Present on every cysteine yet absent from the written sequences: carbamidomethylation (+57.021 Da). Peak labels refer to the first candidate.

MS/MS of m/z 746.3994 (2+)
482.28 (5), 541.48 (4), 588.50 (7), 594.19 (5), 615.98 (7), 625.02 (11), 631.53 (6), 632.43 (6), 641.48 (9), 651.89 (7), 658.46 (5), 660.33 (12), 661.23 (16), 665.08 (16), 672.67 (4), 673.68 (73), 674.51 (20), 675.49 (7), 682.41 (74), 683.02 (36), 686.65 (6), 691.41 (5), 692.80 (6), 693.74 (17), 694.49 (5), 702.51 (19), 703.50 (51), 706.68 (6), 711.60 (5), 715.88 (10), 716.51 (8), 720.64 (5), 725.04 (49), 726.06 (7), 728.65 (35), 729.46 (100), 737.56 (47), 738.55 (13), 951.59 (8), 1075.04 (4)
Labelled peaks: b10++ = 673.68; precursor-H2O++ = 737.56; y5+ = 660.33; y7+ = 951.59; b4+ = 541.48
What it could be:
1. (carb)-VIREYQIERDK (0.70)
2. VIREYQIERDK(carb) (0.05)
Precursor neutral mass: 1490.784 Da

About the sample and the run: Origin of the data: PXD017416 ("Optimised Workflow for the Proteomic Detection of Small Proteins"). The sample originates from Bacillus subtilis subsp. subtilis str. 168. Sample details: strain: 168 trp+; material: cells; extract: Lys-C digest; method: LTQ Orbitrap Elite, CID. Fragmentation method: CID. Fragment tolerance: 0.5 m/z.